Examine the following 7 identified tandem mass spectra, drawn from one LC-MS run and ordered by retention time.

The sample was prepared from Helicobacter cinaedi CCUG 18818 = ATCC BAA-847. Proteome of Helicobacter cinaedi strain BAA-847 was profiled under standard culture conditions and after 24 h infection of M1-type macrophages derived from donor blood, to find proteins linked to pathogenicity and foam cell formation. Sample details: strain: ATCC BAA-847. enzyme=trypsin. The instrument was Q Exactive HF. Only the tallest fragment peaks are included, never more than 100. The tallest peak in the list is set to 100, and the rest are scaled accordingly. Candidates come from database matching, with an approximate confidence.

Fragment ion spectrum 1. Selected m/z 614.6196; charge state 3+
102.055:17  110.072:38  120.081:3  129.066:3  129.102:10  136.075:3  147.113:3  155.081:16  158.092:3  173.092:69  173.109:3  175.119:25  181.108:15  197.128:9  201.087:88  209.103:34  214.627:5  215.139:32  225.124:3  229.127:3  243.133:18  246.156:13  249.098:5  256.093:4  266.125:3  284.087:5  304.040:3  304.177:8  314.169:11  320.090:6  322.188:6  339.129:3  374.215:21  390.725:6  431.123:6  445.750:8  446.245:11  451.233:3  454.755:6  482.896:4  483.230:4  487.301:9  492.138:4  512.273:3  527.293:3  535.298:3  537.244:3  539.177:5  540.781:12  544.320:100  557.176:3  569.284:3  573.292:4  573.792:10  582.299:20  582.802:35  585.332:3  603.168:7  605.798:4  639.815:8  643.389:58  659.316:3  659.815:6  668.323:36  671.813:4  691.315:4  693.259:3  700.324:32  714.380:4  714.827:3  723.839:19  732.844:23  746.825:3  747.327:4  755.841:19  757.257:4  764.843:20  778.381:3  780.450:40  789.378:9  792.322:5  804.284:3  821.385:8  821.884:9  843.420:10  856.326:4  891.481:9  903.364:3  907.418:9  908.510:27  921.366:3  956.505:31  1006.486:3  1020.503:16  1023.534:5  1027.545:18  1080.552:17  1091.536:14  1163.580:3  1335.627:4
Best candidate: AEIEGDM[Oxidation]GDQHVGLQAR (confidence 99%)
Fragment assignments: 175.119 (y1) | 246.156 (y2) | 374.215 (y3) | 487.301 (y4) | 544.320 (y5) | 643.389 (y6) | 780.450 (y7) | 390.725 (y7^2) | 908.510 (y8) | 454.755 (y8^2) | 1023.534 (y9) | 512.273 (y9^2) | 1080.552 (y10) | 540.781 (y10^2) | 671.813 (y12^2) | 700.324 (y13^2) | 764.843 (y14^2) | 821.385 (y15^2) | 201.087 (b2) | 314.169 (b3) | 158.092 (y1-NH3) | 229.127 (y2-NH3) | 527.293 (y5-NH3) | 891.481 (y8-NH3) | 446.245 (y8-NH3^2) | 639.815 (y12-CH4SO^2) | 668.323 (y13-CH4SO^2) | 691.315 (y13-H2O^2) | 732.844 (y14-CH4SO^2) | 755.841 (y14-H2O^2) | 173.092 (a2) | 215.139 (internal EI-CO) | 225.124 (internal EI-H2O) | 243.133 (internal EI) | 266.125 (internal QH) | 320.090 (internal GDM[Oxidation]) | 102.055 (imm E) | 110.072 (imm H) | 821.884 (y15^2 M+1)
Probable co-eluting peptide: HAIEEM[Oxidation]LVDR (2+, m/z 614.80): 209.103 (b2) | 322.188 (b3) | 451.233 (b4) | 778.381 (y6) | 907.418 (y7) | 1020.503 (y8) | 1091.536 (y9)

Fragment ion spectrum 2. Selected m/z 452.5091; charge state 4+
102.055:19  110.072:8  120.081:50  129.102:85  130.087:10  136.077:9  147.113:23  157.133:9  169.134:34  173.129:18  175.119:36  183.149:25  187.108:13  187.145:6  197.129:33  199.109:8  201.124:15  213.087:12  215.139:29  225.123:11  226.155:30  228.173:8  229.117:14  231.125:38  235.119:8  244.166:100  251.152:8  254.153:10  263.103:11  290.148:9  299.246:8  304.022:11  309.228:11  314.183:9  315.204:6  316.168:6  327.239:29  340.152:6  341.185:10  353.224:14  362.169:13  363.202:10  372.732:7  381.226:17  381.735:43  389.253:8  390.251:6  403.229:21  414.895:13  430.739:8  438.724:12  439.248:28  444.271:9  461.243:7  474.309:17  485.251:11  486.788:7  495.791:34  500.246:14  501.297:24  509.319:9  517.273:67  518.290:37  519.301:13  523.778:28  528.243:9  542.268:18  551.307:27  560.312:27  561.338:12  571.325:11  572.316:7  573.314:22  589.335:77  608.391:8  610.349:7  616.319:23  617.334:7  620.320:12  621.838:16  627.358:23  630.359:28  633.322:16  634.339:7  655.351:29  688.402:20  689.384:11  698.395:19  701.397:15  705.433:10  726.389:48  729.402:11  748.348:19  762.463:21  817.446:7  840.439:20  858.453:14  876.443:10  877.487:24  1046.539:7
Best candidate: KVVFDVELNGPVKHPK as its M+1 isotope (confidence 90%)
Fragment assignments: 147.113 (y1) | 244.166 (y2) | 381.226 (y3) | 509.319 (y4) | 608.391 (y5) | 353.224 (y6^2) | 762.463 (y7) | 381.735 (y7^2) | 228.173 (b2) | 327.239 (b3) | 474.309 (b4) | 589.335 (b5) | 688.402 (b6) | 817.446 (b7) | 129.102 (y1-H2O) | 130.087 (y1-NH3) | 226.155 (y2-H2O) | 486.788 (y9-NH3^2) | 309.228 (b3-H2O) | 571.325 (b5-H2O) | 299.246 (a3) | 561.338 (a5) | 362.169 (internal VFD) | 461.243 (internal VVFD) | 102.055 (imm E) | 110.072 (imm H) | 120.081 (imm F)

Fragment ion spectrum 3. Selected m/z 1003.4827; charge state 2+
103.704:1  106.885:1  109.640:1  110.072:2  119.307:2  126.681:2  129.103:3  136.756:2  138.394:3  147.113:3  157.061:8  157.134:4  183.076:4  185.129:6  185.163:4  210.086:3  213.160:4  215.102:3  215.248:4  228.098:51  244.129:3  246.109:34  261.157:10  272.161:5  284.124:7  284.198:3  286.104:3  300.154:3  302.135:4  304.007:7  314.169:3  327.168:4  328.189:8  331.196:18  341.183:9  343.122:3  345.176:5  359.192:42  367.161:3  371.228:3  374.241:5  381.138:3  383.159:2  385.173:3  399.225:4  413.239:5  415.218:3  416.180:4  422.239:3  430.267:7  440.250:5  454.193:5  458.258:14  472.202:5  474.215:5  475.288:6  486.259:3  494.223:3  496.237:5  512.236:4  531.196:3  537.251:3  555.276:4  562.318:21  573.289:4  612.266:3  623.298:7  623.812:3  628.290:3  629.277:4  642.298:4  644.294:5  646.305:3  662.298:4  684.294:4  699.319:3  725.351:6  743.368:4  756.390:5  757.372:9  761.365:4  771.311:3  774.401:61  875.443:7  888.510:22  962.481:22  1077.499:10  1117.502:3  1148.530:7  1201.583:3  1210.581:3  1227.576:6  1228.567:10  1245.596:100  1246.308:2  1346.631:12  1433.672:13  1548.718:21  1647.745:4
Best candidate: SSALVDSTPADSTPDSTLNK (confidence 99%)
Fragment assignments: 147.113 (y1) | 261.157 (y2) | 374.241 (y3) | 475.288 (y4) | 562.318 (y5) | 774.401 (y7) | 875.443 (y8) | 962.481 (y9) | 1077.499 (y10) | 1148.530 (y11) | 1245.596 (y12) | 623.298 (y12^2) | 1346.631 (y13) | 1433.672 (y14) | 1548.718 (y15) | 1647.745 (y16) | 246.109 (b3) | 359.192 (b4) | 458.258 (b5) | 573.289 (b6) | 761.365 (b8) | 129.103 (y1-H2O) | 244.129 (y2-NH3) | 756.390 (y7-H2O) | 757.372 (y7-NH3) | 1227.576 (y12-H2O) | 1228.567 (y12-NH3) | 157.061 (b2-H2O) | 228.098 (b3-H2O) | 341.183 (b4-H2O) | 440.250 (b5-H2O) | 555.276 (b6-H2O) | 642.298 (b7-H2O) | 743.368 (b8-H2O) | 331.196 (a4) | 430.267 (a5) | 157.134 (internal AL-CO) | 185.129 (internal AL) | 185.163 (internal LV-CO) | 213.160 (internal LV) | 215.102 (internal VD) | 272.161 (internal SAL) | 284.124 (internal PAD) | 284.198 (internal ALV) | 302.135 (internal VDS) | 328.189 (internal LVD) | 371.228 (internal SALV) | 385.173 (internal TPAD) | 399.225 (internal ALVD) | 415.218 (internal LVDS) | 472.202 (internal PADST) | 628.290 (internal PDSTLN)

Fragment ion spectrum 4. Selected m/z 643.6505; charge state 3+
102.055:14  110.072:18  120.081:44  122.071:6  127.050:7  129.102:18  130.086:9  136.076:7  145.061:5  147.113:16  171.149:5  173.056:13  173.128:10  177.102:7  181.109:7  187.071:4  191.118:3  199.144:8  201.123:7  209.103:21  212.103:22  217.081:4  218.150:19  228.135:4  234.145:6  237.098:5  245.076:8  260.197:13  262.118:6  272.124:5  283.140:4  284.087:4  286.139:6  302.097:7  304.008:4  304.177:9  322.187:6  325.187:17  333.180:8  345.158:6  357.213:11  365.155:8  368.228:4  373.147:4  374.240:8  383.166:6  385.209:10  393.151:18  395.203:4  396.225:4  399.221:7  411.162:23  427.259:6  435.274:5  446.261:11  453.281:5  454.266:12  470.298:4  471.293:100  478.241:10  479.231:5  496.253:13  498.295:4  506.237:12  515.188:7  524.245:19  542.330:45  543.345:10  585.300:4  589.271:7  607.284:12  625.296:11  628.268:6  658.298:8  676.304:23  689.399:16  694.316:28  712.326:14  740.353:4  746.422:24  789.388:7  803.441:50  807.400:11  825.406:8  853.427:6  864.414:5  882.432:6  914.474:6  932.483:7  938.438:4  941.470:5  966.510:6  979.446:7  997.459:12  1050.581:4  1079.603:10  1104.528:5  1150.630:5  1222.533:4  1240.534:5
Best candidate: ESGHITSIGDEGGFAPNLK (confidence 99%)
Fragment assignments: 147.113 (y1) | 260.197 (y2) | 374.240 (y3) | 471.293 (y4) | 542.330 (y5) | 689.399 (y6) | 746.422 (y7) | 803.441 (y8) | 932.483 (y9) | 1104.528 (y11) | 217.081 (b2) | 411.162 (b4) | 524.245 (b5) | 625.296 (b6) | 712.326 (b7) | 825.406 (b8) | 882.432 (b9) | 997.459 (b10) | 1240.534 (b13) | 694.316 (b14^2) | 129.102 (y1-H2O) | 130.086 (y1-NH3) | 357.213 (y3-NH3) | 453.281 (y4-H2O) | 454.266 (y4-NH3) | 914.474 (y9-H2O) | 393.151 (b4-H2O) | 506.237 (b5-H2O) | 607.284 (b6-H2O) | 807.400 (b8-H2O) | 864.414 (b9-H2O) | 979.446 (b10-H2O) | 1222.533 (b13-H2O) | 102.055 (a1) | 383.166 (a4) | 496.253 (a5) | 127.050 (internal SG-H2O) | 145.061 (internal SG) | 173.056 (internal GD) | 173.128 (internal SI-CO) | 187.071 (internal EG) | 201.123 (internal SI) | 212.103 (internal PN) | 228.135 (internal NL) | 245.076 (internal DE) | 262.118 (internal GGF) | 283.140 (internal APN) | 284.087 (internal GDE-H2O) | 286.139 (internal IGD) | 302.097 (internal GDE) | 325.187 (internal PNL) | 395.203 (internal SGHI) | 396.225 (internal APNL) | 110.072 (imm H) | 120.081 (imm F)
Probable co-eluting peptide: HALIIYDDLSK (2+, m/z 644.35): 209.103 (b2) | 234.145 (y2) | 322.187 (b3) | 435.274 (b4) | 853.427 (y7) | 941.470 (b8) | 966.510 (y8) | 1079.603 (y9) | 1150.630 (y10)

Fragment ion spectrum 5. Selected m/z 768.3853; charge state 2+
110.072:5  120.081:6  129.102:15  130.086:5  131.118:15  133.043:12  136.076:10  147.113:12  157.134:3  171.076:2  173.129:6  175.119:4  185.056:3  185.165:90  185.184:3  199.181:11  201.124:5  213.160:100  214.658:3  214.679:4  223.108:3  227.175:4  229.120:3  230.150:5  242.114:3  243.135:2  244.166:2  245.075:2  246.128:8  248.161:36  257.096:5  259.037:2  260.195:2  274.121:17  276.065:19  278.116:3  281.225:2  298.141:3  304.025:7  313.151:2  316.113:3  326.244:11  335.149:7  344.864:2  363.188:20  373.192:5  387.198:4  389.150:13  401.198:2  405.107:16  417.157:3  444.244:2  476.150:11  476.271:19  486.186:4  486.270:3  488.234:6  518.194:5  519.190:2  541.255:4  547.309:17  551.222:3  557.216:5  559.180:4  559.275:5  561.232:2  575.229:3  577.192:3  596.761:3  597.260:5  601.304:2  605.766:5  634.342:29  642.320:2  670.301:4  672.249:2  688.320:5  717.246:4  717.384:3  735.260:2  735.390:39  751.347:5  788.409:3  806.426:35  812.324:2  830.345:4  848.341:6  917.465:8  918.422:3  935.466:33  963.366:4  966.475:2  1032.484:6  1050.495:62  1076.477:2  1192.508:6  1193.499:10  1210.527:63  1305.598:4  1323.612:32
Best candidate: VLLC[Carbamidomethyl]DEATSALDTK (confidence 99%)
Fragment assignments: 147.113 (y1) | 248.161 (y2) | 363.188 (y3) | 476.271 (y4) | 547.309 (y5) | 634.342 (y6) | 735.390 (y7) | 806.426 (y8) | 935.466 (y9) | 1050.495 (y10) | 1210.527 (y11) | 605.766 (y11^2) | 1323.612 (y12) | 213.160 (b2) | 326.244 (b3) | 486.270 (b4) | 601.304 (b5) | 129.102 (y1-H2O) | 130.086 (y1-NH3) | 230.150 (y2-H2O) | 717.384 (y7-H2O) | 788.409 (y8-H2O) | 917.465 (y9-H2O) | 1032.484 (y10-H2O) | 1192.508 (y11-H2O) | 1193.499 (y11-NH3) | 596.761 (y11-H2O^2) | 597.260 (y11-NH3^2) | 1305.598 (y12-H2O) | 185.165 (a2) | 199.181 (internal LL-CO) | 201.124 (internal LD-CO) | 227.175 (internal LL) | 229.120 (internal LD) | 245.075 (internal DE) | 246.128 (internal LC[Carbamidomethyl]-CO) | 274.121 (internal LC[Carbamidomethyl]) | 276.065 (internal C[Carbamidomethyl]D) | 316.113 (internal DEA) | 389.150 (internal LC[Carbamidomethyl]D) | 405.107 (internal C[Carbamidomethyl]DE) | 518.194 (internal LC[Carbamidomethyl]DE) | 133.043 (imm C(cam))

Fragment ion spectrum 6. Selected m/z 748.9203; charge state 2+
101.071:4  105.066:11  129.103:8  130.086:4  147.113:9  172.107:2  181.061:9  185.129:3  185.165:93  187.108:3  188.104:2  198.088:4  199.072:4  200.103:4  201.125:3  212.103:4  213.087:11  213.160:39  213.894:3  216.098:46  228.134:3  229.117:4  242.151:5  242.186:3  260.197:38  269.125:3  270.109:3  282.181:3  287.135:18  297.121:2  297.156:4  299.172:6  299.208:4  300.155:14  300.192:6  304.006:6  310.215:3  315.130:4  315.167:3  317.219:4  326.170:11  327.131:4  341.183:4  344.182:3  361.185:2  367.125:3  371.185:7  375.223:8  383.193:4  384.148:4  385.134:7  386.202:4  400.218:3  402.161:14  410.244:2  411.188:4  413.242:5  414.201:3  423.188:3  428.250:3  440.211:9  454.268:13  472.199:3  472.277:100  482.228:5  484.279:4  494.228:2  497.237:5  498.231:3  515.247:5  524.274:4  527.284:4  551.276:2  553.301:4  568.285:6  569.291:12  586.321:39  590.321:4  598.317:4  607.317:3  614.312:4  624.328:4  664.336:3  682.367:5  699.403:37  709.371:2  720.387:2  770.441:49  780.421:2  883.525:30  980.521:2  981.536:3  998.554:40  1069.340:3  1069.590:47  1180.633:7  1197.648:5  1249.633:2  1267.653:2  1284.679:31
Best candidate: LVSQADLALNPDLK (confidence 99%)
Fragment assignments: 147.113 (y1) | 260.197 (y2) | 375.223 (y3) | 472.277 (y4) | 586.321 (y5) | 699.403 (y6) | 770.441 (y7) | 883.525 (y8) | 998.554 (y9) | 1069.590 (y10) | 1197.648 (y11) | 1284.679 (y12) | 213.160 (b2) | 300.192 (b3) | 428.250 (b4) | 614.312 (b6) | 129.103 (y1-H2O) | 130.086 (y1-NH3) | 242.186 (y2-H2O) | 454.268 (y4-H2O) | 569.291 (y5-NH3) | 590.321 (y11-H2O^2) | 1267.653 (y12-NH3) | 282.181 (b3-H2O) | 410.244 (b4-H2O) | 780.421 (b8-H2O) | 185.165 (a2) | 172.107 (internal QA-CO) | 185.129 (internal LA) | 187.108 (internal VS) | 188.104 (internal SQ-CO) | 198.088 (internal SQ-H2O) | 200.103 (internal QA) | 201.125 (internal DL-CO) | 212.103 (internal NP) | 213.087 (internal PD) | 216.098 (internal SQ) | 228.134 (internal LN) | 229.117 (internal DL) | 269.125 (internal SQA-H2O) | 287.135 (internal SQA) | 297.156 (internal VSQ-H2O) | 299.172 (internal ALN) | 300.155 (internal ADL) | 315.130 (internal QAD) | 315.167 (internal VSQ) | 326.170 (internal PDL) | 327.131 (internal NPD) | 386.202 (internal VSQA) | 402.161 (internal SQAD) | 413.242 (internal DLAL) | 440.211 (internal LNPD) | 101.071 (imm Q)

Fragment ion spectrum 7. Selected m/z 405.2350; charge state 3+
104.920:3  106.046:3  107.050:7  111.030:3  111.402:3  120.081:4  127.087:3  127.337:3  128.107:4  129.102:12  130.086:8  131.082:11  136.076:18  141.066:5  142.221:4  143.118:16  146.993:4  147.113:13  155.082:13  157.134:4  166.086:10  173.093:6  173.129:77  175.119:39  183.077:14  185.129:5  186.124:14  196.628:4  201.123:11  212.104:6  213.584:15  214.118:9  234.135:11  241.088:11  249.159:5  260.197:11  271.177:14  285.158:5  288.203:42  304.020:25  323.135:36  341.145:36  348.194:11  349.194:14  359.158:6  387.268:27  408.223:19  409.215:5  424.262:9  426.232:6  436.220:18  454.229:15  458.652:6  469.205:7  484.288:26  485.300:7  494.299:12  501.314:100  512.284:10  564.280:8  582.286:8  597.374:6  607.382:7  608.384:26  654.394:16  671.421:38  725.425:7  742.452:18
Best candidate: EAGTIAGLNVLR (confidence 99%)
Fragment assignments: 175.119 (y1) | 288.203 (y2) | 387.268 (y3) | 501.314 (y4) | 671.421 (y6) | 742.452 (y7) | 359.158 (b4) | 271.177 (y2-NH3) | 484.288 (y4-NH3) | 597.374 (y5-NH3) | 654.394 (y6-NH3) | 725.425 (y7-NH3) | 183.077 (b2-H2O) | 341.145 (b4-H2O) | 454.229 (b5-H2O) | 582.286 (b7-H2O) | 173.093 (a2) | 157.134 (internal IA-CO) | 185.129 (internal IA) | 186.124 (internal NV-CO) | 214.118 (internal NV) | 285.158 (internal GLN)